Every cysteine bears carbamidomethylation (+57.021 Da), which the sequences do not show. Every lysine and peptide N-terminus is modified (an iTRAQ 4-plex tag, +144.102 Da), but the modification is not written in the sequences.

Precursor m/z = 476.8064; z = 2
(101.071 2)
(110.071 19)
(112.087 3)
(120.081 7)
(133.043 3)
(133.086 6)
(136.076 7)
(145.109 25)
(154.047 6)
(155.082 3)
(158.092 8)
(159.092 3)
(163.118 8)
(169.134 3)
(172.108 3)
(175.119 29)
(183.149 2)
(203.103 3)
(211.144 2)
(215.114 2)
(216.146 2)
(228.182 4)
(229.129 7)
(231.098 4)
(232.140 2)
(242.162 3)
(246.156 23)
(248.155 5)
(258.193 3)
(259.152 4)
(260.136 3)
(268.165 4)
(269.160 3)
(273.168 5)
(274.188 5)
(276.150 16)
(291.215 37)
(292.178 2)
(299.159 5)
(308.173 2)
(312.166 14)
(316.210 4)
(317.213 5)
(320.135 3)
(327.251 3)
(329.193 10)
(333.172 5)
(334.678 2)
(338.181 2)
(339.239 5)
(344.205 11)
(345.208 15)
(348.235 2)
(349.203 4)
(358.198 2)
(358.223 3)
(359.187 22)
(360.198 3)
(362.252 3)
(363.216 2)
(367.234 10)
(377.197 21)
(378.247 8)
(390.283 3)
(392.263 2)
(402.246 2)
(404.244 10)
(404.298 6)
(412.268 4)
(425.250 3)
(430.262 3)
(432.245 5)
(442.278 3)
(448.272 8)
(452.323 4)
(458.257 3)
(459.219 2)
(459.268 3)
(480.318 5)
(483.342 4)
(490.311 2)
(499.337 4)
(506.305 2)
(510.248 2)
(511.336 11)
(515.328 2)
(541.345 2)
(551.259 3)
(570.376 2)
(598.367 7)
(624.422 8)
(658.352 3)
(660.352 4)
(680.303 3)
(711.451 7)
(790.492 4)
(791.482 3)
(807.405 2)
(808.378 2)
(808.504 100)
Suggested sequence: PLGVLPGR
How sure: very high
Mods: only the fixed ones
Molecular formula: C41[13C]3H77N12[15N]O10
Mass error: -0.5 ppm
Cleavages seen: 7 of 7
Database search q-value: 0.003
Protein: EF-hand domain-containing family member B (Efhb, Q8CDU5)
Protein positions: 121-128
Precursor neutral mass: 951.598 Da
Residues the ladder does not order: none
Matched peaks: 175.119 y1; 232.140 y2; 329.193 y3; 442.278 y4; 541.345 y5; 598.367 y6; 711.451 y7; 242.162 b1; 412.268 b3; 511.336 b4; 624.422 b5; 158.092 y1-NH3; 215.114 y2-NH3; 312.166 y3-NH3; 425.250 y4-NH3; 327.251 a2; 483.342 a4; 112.087 imm(R-NH3); 145.109 whole tag

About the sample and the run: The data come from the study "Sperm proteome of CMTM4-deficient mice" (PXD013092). Species: Mus musculus. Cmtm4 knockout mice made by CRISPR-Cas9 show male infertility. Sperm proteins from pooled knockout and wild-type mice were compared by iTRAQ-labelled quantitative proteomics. Recorded for this sample: material: sperm; itraq mix: Cmtm4 knockout and wild type. The proteins were cleaved with trypsin. Spectra were acquired on Q Exactive.